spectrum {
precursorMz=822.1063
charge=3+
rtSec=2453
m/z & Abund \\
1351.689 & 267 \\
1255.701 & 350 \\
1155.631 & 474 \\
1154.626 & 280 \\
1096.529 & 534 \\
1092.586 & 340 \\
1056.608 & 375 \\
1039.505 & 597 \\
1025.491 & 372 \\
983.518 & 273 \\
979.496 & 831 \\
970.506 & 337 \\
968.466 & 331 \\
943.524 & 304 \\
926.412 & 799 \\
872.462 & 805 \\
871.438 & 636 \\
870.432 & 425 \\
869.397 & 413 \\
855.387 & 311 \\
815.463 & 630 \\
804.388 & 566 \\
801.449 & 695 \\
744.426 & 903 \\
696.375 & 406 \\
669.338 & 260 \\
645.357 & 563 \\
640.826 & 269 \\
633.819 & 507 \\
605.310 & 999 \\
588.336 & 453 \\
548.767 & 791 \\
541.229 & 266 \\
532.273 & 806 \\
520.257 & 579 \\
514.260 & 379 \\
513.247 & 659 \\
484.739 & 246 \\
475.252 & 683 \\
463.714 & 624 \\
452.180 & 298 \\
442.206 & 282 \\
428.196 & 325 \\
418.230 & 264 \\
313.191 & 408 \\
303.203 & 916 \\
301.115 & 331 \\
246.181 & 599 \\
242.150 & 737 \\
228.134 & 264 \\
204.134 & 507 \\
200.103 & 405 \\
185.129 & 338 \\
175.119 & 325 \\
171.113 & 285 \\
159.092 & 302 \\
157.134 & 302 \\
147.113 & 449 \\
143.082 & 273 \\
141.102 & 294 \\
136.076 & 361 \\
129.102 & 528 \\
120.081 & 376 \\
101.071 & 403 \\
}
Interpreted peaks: y1 +K = 147.113, y2 +V = 246.181, y4 +GD = 418.230, y5 +G = 475.252, y6 +L = 588.336, y8 +GV = 744.426, y9 +A = 815.463, y10 +Q = 943.524, y11 +I = 1056.608, y14 +GAA = 1255.701, b4 = 514.260, b7 +PDE = 855.387, b7++ = 428.196, b8++ +A = 463.714, b9 +V = 1025.491, b9++ = 513.247, b10 +A = 1096.529, b10++ = 548.767, b11++ +L = 605.310, b12++ +G = 633.819, b13++ +A = 669.338, y1-H2O = 129.102, int GAA = 200.103, int AGV = 228.134, int AVA = 242.150, imm(Q) = 101.071
Peptide call: [Carbamidomethyl]-KDVNPDEAVALGAAIQAGVLGGDVK
Chance of being right: 0.65
Alternative assignments: KD[Carbamidomethyl]VNPDEAVALGAAIQAGVLGGDVK - 0.05
Observed mass: 2463.297 Da

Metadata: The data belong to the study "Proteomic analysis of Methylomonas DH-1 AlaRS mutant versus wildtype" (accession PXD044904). The analysed material came from Methylomonas sp. The sample: strain: DH-1; material: cells; medium: nitrate mineral salts medium with 20% methane. Peptides were generated by digestion with trypsin. Precursors were fragmented using HCD; instrument: Q Exactive Plus.